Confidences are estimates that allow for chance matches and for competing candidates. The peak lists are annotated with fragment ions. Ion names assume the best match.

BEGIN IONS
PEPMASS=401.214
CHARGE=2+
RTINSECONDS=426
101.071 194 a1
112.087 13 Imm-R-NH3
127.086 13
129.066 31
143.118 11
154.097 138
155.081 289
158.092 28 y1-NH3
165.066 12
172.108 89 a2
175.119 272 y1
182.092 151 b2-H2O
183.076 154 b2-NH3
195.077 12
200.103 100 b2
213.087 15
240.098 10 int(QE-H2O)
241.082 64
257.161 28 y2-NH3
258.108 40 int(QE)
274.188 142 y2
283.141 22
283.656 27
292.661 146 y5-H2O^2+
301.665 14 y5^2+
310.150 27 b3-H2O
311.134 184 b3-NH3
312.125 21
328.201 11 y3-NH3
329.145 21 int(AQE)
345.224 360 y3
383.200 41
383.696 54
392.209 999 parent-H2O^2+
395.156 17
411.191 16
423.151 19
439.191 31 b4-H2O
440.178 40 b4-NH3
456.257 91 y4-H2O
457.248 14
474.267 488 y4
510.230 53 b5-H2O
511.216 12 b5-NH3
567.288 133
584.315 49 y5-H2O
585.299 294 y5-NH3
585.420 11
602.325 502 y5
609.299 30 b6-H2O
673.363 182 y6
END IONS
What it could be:
1) QAQEAVR [99%]
Modified residues: none
Formula: C32H56N12O12
Calculated monoisotopic mass: 800.4141 Da
Explained intensity: 83%
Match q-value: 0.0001
From protein: Small ribosomal subunit protein uS2 (rpsB, B2UPX6)
Precursor neutral mass: 800.413 Da

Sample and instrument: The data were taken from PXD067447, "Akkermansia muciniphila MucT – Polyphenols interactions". Material from Akkermansia muciniphila ATCC BAA-835 was analysed. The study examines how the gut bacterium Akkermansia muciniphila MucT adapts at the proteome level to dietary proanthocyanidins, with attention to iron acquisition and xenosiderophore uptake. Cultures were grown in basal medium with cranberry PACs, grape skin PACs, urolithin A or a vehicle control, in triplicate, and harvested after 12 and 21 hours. The peptides come from proteins digested with trypsin. Acquired on Orbitrap Exploris 480 with HCD.